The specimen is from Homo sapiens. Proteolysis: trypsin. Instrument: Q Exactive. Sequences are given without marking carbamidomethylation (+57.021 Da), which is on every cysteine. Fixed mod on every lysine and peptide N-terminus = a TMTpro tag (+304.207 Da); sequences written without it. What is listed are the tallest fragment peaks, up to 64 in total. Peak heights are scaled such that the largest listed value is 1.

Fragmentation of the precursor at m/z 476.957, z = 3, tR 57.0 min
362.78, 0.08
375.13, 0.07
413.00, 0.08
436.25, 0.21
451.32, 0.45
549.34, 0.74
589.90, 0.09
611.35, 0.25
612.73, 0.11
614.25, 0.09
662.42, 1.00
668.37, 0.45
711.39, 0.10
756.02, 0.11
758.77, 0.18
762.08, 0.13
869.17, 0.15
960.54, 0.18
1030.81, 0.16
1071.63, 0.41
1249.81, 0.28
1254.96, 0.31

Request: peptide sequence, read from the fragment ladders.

Since the precursor at m/z 476.957 has charge 3+, its neutral mass is 1427.849 Da.

y ions: C-terminus first, starting mass water plus a proton (19.018):
y1 451.32: +432.30 = K(+304.21)
y2 611.35: +160.03 = C(+57.02)
y3 668.37: +57.02 = G
From the final y ion to the whole peptide (MH+): 760.49 = residues not identified by this step

The b ions, taken from the N-terminus, build up from a proton (1.007):
b1 436.25: +435.24 = M with the terminal +304.21
b2 549.34: +113.09 = L/I
b3 662.42: +113.08 = L/I

Given the precursor mass, the b ion at 662.42 and the y ion at 668.37 break bonds that are 99.07 apart: V

This spectrum was matched to MLLVGCK, which has a computed mass of 1427.849 Da. Caveat: nothing in these steps tells L from I.

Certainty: near certain, 99%
Peaks accounted for:
451.32: y1
611.35: y2
668.37: y3
436.25: b1
549.34: b2
662.42: b3
960.54: b6-H2O